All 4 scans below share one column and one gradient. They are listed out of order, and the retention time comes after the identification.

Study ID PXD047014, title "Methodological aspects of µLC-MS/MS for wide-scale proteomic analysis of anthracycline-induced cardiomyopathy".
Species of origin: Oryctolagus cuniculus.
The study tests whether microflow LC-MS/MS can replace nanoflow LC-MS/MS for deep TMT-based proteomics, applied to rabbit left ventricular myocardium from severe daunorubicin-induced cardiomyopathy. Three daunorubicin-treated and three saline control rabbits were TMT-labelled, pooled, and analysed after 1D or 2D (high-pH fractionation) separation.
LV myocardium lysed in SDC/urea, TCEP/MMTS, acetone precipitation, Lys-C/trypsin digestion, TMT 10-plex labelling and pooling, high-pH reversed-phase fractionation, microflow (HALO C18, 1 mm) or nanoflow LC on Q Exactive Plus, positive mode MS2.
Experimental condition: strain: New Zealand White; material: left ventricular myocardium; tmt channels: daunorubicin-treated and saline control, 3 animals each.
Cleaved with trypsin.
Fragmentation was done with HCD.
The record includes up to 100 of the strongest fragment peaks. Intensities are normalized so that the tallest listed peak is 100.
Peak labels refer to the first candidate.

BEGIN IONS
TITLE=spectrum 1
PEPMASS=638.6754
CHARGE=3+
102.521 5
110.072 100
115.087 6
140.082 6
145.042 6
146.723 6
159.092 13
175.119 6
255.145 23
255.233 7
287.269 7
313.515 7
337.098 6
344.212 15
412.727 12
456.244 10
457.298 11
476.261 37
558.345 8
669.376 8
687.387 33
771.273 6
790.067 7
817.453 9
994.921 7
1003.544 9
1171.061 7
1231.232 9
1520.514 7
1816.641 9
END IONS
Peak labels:
- y1+, 175.119
- y4+, 476.261
- y7+, 817.453
- y8+, 1003.544
- b1+, 344.212
- b2+, 457.298
- b3+, 558.345
- b4+, 687.387
- b5++, 412.727
- b6++, 456.244
- y2-NH3+, 255.145
- b4-H2O+, 669.376
- immonium H, 110.072
- immonium W, 159.092
Proposed peptides: {"[TMT6plex]-NLTEHSWLLDGFPR": "99%"}
tR = 202.4 min

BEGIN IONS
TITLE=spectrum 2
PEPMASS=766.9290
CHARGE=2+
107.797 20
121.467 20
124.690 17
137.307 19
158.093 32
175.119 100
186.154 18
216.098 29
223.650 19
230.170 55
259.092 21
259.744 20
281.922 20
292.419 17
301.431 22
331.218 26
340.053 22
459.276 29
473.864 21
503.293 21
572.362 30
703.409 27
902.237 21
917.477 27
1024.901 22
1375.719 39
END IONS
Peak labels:
- y1+, 175.119
- y4+, 503.293
- y6+, 703.409
- b1+, 331.218
- b2+, 459.276
- b3+, 572.362
- b6+, 917.477
- y1-NH3+, 158.093
- int(SQ), 216.098
- int(EE), 259.092
- intact tag, 230.170
Proposed peptides: {"[TMT6plex]-TQLEESISQLR": "99%"}
tR = 157.3 min

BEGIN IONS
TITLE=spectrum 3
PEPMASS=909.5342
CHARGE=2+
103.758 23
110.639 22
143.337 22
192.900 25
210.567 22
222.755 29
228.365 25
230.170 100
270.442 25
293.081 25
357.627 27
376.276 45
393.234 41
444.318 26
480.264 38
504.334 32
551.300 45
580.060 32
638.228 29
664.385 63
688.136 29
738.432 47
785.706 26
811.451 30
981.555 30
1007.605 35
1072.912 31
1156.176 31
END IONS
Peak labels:
- y1+, 376.276
- y3+, 504.334
- y5+, 738.432
- y8+, 1007.605
- b1+, 393.234
- b2+, 480.264
- b3+, 551.300
- b4+, 664.385
- b5+, 811.451
- b7+, 981.555
- intact tag, 230.170
Proposed peptides: {"[TMT6plex]-YSALFLGVAYGAK[TMT6plex]": "99%"}
tR = 227.7 min

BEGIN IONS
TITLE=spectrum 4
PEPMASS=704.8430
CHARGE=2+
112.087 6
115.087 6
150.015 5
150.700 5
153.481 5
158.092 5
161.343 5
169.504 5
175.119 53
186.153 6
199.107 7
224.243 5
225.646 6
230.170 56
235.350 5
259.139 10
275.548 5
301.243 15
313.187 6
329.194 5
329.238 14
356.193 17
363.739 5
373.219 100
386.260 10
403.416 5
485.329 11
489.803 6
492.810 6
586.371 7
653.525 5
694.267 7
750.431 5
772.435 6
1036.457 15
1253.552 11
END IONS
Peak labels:
- y1+, 175.119
- y3+, 373.219
- y6+, 694.267
- b1+, 329.238
- b2+, 386.260
- b3+, 485.329
- b4+, 586.371
- b6+, 772.435
- b8+, 1036.457
- y1-NH3+, 158.092
- y2-NH3+, 259.139
- y3-NH3+, 356.193
- a1+, 301.243
- int(PT), 199.107
- immonium R-NH3, 112.087
- intact tag, 230.170
Proposed peptides: {"[TMT6plex]-VGVTEGC[Methylthio]DPTR": "99%"}
tR = 126.8 min